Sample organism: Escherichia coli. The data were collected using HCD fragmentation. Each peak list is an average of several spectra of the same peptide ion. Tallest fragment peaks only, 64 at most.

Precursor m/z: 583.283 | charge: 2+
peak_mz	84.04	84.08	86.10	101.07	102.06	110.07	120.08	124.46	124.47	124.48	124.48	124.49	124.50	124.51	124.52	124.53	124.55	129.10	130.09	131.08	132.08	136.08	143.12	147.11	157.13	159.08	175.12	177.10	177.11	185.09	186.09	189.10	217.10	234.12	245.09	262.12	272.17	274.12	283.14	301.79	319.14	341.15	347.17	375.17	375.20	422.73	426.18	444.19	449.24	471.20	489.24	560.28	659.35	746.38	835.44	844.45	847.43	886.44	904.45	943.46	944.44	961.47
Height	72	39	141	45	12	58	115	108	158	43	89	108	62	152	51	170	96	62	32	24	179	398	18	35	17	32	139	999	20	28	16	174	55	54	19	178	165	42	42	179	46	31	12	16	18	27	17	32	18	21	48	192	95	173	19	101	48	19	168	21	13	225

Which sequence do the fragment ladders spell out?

The precursor ion at m/z 583.283 carries charge 2+, so its neutral mass is 1164.551 Da.

y ladder, starting at 19.018 for water plus a proton, read from the C-terminus:
y1 175.12: +156.10 = R
y3 375.20: +200.08 = maybe A + E, or C + P; order not shown
y4 489.24: +114.04 = N
y5 560.28: +71.04 = A
y6 659.35: +99.07 = V
y7 746.38: +87.03 = S
y8 847.43: +101.05 = T
y9 904.45: +57.02 = G
y10 961.47: +57.02 = G
The gap from the last y ion to the whole peptide (MH+) is 204.09, which corresponds to maybe F + G; order not shown

The b ions, taken from the N-terminus, build up from a proton (1.007):
b2 262.12: +261.11 = maybe F + N; order not shown
b3 319.14: +57.02 = G

Together the steps give [gap 204.09]GGTSVAN[gap 200.08]R, with each open stretch written as its mass.

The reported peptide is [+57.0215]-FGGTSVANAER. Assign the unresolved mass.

204.09: [+57.0215]-F, 204.090 by calculation
200.08: AE, 200.080 by calculation
The whole peptide comes to 1164.552 Da, against 1164.551 measured.

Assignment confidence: 0.99
Matched peaks: 177.10 (a1), 961.47 (y10), 560.28 (y5), 262.12 (b2), 746.38 (y7), 904.45 (y9), 175.12 (y1), 120.08 (imm(F)), 659.35 (y6), 84.04 (imm(E-18)), 234.12 (a2), 847.43 (y8), 489.24 (y4), 319.14 (b3), 159.08 (internal GT), 131.08 (internal GT-28), 943.46 (y10-18), 886.44 (y9-18), 375.20 (y3), 186.09 (internal AN), 944.44 (y10-17), 102.06 (imm(E))